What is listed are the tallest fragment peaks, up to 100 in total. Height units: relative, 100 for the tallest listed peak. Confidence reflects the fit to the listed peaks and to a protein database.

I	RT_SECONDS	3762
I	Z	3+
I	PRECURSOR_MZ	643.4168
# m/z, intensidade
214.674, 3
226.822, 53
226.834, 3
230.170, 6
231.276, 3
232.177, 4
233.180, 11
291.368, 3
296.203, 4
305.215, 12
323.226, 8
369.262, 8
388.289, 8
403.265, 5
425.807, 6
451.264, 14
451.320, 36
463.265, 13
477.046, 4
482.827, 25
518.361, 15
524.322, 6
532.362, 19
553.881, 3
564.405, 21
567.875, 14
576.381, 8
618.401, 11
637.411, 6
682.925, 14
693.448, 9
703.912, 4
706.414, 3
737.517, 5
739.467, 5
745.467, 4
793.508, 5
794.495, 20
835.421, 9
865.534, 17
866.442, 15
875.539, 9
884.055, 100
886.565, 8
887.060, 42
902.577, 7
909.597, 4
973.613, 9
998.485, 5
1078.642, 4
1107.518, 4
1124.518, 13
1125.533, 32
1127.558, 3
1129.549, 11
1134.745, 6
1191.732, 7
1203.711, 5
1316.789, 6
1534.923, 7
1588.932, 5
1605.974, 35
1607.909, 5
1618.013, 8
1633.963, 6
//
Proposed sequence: [TMTpro]-K[TMTpro]INVATELK[TMTpro]
Conf.: very strong
Chemical formula: C69[13C]21H157N15[15N]6O23
Calculated monoisotopic mass: 1927.2288 Da
Matched intensity: 31%
Cleavages seen: 8 of 8
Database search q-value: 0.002
Observed mass: 1927.229 Da
Order not fixed by the main ion series: none
What each peak is: cleaved tag = 305.215, b1++ = 369.262, b2++ = 425.807, y1 = 451.320, b3++ = 482.827, b4++ = 532.362, y2 = 564.405, b5++ = 567.875, b6++ = 618.401, parent-H2O+++ = 637.411, b7++ = 682.925, y3 = 693.448, b1 = 737.517, b8++ = 739.467, y4 = 794.495, y5 = 865.534, y7 = 1078.642, b5 = 1134.745, y8 = 1191.732

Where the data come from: Cleaved with trypsin. The spectra were recorded on Orbitrap Fusion Lumos.